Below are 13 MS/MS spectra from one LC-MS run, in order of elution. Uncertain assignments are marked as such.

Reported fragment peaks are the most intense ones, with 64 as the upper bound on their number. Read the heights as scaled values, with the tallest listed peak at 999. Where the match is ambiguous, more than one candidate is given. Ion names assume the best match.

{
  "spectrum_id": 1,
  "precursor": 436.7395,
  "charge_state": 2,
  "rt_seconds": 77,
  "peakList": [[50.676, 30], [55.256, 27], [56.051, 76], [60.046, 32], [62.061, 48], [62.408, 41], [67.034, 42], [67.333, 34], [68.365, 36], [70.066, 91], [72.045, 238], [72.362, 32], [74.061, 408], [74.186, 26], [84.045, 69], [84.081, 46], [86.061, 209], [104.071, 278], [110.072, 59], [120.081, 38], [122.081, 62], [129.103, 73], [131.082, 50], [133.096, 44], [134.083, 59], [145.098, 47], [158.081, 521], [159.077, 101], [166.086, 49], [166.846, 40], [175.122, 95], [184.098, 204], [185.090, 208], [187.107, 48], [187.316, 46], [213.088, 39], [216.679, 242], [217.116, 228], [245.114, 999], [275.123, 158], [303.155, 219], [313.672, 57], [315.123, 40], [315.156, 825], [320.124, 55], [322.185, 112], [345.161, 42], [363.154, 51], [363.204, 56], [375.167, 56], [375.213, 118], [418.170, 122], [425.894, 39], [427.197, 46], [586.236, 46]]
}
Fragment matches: no ion series assigned
Leading candidate: no peptide assigned
Observed mass: 871.464 Da

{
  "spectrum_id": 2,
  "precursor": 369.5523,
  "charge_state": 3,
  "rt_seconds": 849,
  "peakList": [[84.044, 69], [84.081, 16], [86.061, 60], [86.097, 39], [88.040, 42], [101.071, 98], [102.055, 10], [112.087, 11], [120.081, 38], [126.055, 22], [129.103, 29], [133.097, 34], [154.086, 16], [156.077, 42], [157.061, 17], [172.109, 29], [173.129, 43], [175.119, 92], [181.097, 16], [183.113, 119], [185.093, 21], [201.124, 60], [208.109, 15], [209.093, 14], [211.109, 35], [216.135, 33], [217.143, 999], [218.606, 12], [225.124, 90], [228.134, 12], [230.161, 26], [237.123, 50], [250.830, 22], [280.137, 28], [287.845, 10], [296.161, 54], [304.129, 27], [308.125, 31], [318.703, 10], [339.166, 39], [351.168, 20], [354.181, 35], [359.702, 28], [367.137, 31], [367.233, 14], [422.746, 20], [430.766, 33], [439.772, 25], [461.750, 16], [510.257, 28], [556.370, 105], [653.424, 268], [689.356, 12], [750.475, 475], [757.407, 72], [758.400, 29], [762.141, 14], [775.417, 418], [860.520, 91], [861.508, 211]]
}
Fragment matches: 175.119 y1 +R, 230.161 y3 2+ +KR, 556.370 y4 +P, 653.424 y5 +P, 750.475 y6 +P, 250.830 y6 3+, 439.772 y7 2+ +Q, 318.703 y5-NH3 2+, 861.508 y7-NH3, 211.109 b2-H2O, 339.166 b3-H2O, 102.055 a1, 201.124 a2, 84.044 immonium E-H2O, 84.081 immonium K-NH3, 101.071 immonium Q, 112.087 immonium R-NH3
Leading candidate: EVQPPPKRR
Reliability: very likely, 95%
Modified residues: none
Share of listed intensity explained: 36%
Observed mass: 1105.635 Da

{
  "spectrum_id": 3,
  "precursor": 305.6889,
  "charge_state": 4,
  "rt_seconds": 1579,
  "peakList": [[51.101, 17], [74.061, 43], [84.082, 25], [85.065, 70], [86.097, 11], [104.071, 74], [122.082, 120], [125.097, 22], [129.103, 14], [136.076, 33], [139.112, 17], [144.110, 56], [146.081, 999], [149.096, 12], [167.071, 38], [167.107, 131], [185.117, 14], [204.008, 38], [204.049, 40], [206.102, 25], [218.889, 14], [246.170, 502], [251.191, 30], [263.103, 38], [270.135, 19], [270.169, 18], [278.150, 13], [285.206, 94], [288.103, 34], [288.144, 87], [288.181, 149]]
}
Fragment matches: no ion series assigned
Leading candidate: unassigned
Observed mass: 1218.726 Da

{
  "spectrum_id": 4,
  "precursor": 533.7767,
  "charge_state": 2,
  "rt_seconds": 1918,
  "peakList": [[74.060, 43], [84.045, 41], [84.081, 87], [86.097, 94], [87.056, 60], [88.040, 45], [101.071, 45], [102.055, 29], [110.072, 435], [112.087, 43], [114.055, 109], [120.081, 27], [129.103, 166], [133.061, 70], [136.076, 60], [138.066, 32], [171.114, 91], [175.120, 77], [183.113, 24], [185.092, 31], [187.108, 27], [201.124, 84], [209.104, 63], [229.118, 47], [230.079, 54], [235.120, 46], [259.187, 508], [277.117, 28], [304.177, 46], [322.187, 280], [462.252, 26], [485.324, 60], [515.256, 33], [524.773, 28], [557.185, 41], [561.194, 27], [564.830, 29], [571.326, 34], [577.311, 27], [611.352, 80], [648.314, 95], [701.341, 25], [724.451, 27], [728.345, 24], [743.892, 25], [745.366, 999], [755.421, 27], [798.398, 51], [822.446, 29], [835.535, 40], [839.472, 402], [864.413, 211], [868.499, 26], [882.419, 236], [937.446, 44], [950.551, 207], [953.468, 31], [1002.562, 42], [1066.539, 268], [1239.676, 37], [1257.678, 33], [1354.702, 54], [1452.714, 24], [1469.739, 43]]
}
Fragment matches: no ion series assigned
Leading candidate: unidentified
Observed mass: 1065.539 Da

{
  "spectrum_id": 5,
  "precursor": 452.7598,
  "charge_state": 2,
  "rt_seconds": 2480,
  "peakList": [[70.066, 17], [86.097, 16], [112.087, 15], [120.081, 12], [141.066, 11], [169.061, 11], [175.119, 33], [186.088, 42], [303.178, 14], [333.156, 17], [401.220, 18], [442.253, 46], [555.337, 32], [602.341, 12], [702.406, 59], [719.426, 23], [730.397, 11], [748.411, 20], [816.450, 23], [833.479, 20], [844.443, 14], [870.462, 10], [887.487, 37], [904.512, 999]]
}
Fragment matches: no ion series assigned
Leading candidate: unidentified
Observed mass: 903.505 Da

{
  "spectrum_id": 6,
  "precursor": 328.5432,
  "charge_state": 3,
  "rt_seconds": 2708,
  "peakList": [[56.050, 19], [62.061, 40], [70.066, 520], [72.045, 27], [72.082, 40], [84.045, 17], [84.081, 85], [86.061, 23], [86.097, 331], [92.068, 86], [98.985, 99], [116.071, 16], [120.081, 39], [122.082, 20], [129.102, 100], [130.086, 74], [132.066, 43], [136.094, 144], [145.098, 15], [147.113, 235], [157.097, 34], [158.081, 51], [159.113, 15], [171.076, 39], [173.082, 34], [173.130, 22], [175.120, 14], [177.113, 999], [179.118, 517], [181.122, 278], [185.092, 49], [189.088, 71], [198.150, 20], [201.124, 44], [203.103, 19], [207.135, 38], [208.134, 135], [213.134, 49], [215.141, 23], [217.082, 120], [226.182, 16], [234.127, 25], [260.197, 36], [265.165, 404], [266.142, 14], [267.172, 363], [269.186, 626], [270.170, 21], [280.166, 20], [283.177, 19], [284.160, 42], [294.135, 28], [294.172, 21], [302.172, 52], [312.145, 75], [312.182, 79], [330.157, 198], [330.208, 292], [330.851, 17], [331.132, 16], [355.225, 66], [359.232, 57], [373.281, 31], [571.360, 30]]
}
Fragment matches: no ion series assigned
Leading candidate: unknown
Observed mass: 982.608 Da

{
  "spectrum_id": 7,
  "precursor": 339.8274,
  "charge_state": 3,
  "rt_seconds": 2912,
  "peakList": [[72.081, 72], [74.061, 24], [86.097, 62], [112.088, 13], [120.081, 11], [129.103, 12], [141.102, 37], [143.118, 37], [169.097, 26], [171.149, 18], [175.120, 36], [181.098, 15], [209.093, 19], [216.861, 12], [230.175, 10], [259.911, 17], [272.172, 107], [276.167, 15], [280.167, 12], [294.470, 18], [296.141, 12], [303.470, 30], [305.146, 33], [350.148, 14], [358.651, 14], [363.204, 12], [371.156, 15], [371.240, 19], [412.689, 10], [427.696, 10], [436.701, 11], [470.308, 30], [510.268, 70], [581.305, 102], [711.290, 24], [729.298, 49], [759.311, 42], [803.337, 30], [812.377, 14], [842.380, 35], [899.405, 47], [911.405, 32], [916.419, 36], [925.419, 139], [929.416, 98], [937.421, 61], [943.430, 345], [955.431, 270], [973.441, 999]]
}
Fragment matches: no ion series assigned
Leading candidate: not identified
Observed mass: 1016.460 Da

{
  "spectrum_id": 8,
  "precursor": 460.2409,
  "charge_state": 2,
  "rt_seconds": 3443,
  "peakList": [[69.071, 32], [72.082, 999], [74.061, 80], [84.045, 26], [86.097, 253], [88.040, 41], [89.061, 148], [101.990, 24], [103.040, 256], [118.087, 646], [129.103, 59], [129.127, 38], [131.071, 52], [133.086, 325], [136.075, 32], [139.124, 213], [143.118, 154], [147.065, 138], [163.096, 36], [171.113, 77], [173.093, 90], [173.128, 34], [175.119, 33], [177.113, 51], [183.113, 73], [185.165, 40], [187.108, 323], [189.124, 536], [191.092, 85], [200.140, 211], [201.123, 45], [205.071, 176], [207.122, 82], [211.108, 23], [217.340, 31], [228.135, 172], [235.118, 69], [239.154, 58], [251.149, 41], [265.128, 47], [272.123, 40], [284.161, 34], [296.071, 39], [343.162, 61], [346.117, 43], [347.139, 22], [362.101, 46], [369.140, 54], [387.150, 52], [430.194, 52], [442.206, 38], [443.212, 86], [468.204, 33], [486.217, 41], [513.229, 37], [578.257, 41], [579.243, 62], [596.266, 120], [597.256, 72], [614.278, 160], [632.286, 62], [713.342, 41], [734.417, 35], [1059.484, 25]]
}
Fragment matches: 118.087 y1 +V, 189.124 y2 +A, 228.135 b2 +NL, 343.162 b3 +D, 430.194 b4 +S, 632.286 b6 +TT, 171.113 y2-H2O, 211.108 b2-NH3, 513.229 b5-H2O, 614.278 b6-H2O, 713.342 b7-H2O, 200.140 a2, 173.128 internal TV-CO, 183.113 internal TV-H2O, 201.123 internal TV, 72.082 immonium V, 74.061 immonium T, 86.097 immonium L/I, 88.040 immonium D
Leading candidate: NLDSTTVAV
Reliability: very likely, 90%
Modified residues: none
Share of listed intensity explained: 50%
Observed mass: 918.467 Da

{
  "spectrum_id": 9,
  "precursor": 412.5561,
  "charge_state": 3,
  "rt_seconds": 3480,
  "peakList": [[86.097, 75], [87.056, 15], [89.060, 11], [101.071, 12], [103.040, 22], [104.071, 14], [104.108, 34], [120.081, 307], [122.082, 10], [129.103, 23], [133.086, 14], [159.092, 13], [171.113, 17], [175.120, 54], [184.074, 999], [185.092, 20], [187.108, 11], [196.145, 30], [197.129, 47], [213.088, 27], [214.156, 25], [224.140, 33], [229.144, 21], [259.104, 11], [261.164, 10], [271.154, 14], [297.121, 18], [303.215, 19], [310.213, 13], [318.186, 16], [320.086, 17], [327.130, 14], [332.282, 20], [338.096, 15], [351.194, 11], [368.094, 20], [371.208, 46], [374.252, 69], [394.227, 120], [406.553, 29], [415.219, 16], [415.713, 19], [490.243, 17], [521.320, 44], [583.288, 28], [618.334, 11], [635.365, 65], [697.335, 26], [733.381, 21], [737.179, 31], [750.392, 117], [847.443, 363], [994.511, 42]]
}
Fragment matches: 175.120 y1 +R, 303.215 y2 +K, 374.252 y3 +A, 521.320 y4 +F, 261.164 y4 2+, 635.365 y5 +N, 318.186 y5 2+, 750.392 y6 +D, 847.443 y7 +P, 994.511 y8 +F, 618.334 y5-NH3, 415.219 y7-H2O 2+, 415.713 y7-NH3 2+, 224.140 b2-H2O, 371.208 b3-H2O, 583.288 b5-H2O, 697.335 b6-H2O, 101.071 a1, 214.156 a2, 406.553 parent-H2O 3+, 185.092 internal PD-CO, 213.088 internal PD, 327.130 internal PDN, 86.097 immonium L/I, 87.056 immonium N, 120.081 immonium F
Leading candidate: QLFPDNFAKR
Reliability: near certain, 99%
Modified residues: none
Share of listed intensity explained: 49%
Observed mass: 1234.646 Da

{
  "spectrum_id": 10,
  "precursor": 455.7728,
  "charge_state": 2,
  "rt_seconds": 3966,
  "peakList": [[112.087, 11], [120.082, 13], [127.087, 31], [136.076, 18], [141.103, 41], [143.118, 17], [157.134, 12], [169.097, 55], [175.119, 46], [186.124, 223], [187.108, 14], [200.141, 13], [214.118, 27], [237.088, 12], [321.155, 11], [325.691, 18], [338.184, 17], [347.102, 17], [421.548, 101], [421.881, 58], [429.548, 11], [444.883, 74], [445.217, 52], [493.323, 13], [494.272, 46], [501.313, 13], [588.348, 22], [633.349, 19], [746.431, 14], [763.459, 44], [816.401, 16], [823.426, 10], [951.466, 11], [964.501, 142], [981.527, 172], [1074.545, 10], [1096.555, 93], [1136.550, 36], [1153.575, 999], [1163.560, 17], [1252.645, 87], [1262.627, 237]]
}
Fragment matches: no ion series assigned
Leading candidate: no reliable match
Observed mass: 909.531 Da

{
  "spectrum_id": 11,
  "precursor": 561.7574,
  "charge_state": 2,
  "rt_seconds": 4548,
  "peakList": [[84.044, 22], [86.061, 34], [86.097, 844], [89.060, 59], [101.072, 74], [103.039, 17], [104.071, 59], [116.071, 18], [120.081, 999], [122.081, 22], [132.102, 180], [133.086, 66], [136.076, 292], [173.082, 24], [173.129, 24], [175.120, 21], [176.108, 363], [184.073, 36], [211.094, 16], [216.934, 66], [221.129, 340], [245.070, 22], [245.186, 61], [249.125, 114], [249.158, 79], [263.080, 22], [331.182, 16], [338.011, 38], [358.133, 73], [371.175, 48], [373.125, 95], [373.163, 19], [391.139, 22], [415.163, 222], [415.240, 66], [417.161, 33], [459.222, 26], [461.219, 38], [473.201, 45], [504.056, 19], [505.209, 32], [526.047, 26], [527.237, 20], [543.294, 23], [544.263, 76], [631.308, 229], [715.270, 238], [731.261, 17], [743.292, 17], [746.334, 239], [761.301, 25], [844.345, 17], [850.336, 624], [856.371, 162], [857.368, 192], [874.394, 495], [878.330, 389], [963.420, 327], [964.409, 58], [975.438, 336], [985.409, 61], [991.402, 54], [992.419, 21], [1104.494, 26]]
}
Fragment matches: no ion series assigned
Leading candidate: unidentified
Observed mass: 1121.500 Da

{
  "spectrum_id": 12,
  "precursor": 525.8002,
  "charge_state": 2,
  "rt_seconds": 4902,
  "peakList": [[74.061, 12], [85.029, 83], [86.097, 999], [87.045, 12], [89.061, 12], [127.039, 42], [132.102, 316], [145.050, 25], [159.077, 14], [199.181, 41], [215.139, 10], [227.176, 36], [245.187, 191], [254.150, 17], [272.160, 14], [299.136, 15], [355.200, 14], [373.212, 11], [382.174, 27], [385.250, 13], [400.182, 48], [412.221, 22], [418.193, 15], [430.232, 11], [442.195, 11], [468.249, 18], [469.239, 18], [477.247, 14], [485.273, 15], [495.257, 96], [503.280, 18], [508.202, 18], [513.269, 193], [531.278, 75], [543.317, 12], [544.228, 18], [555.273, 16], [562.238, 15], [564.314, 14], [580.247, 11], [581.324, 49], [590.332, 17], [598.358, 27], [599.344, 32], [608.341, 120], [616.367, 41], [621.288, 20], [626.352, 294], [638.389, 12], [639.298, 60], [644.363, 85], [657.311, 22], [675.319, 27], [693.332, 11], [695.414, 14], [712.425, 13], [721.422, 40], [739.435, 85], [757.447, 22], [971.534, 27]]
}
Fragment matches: no ion series assigned
Leading candidate: no reliable match
Observed mass: 1049.586 Da

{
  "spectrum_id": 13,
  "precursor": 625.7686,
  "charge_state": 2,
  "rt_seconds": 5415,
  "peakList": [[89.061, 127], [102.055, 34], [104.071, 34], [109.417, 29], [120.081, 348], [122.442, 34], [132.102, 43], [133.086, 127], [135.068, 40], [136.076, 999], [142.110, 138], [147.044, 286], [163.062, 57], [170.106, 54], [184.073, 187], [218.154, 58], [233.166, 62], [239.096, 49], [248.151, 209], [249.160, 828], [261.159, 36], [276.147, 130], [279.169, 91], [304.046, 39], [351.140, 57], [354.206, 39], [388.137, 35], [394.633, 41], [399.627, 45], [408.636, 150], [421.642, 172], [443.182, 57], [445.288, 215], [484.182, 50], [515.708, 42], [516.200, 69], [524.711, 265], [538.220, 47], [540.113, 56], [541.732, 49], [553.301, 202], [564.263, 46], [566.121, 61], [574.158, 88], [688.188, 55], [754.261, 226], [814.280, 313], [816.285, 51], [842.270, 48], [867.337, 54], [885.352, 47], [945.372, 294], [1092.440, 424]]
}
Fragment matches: no ion series assigned
Leading candidate: not identified
Observed mass: 1249.523 Da

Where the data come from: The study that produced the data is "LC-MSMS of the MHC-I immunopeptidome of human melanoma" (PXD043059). The sample material stems from Homo sapiens. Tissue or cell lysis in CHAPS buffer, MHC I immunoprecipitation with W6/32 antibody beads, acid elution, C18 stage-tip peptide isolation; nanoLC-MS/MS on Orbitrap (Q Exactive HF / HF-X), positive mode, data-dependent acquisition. Conditions of this sample: extract: MHC class I immunoprecipitated peptides. Enzyme: none (no digestion step).